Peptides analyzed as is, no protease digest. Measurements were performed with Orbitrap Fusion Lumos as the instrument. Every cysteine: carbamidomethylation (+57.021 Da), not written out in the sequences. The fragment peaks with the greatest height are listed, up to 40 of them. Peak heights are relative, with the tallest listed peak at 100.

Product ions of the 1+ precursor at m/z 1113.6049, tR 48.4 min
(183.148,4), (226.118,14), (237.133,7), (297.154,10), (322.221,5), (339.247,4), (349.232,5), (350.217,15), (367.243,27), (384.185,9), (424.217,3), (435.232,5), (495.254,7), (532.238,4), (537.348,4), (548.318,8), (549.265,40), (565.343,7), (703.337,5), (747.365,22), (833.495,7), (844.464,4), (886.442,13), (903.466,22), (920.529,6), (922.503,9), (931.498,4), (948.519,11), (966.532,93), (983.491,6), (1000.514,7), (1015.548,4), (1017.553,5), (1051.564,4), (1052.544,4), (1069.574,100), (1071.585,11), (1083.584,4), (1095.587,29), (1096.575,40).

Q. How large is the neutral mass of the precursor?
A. 1112.598 Da; that is (m/z − 1.00728) times 1.

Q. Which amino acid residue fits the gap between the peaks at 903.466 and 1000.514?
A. The spacing of 97.048 matches proline (P), whose residue mass is 97.053.

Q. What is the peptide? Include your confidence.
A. {"LPRPTPQASF": "very high"}

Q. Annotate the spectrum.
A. 183.148 a(2), 226.118 internal PQ, 297.154 internal PQA, 339.247 a(3), 367.243 b(3), 384.185 internal PQAS, 424.217 internal PTPQ, 495.254 internal PTPQA, 532.238 y(5)-17, 537.348 a(5), 548.318 b(5)-17, 549.265 y(5), 565.343 b(5), 747.365 y(7), 844.464 b(8)-17, 886.442 y(8)-17, 903.466 y(8), 920.529 a(9), 931.498 b(9)-17, 948.519 b(9), 983.491 y(9)-17, 1000.514 y(9), 1095.587 precursor-18, 1096.575 precursor-17

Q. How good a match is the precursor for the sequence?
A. The calculated m/z comes out at 1113.6051, for an error of -0.2 ppm.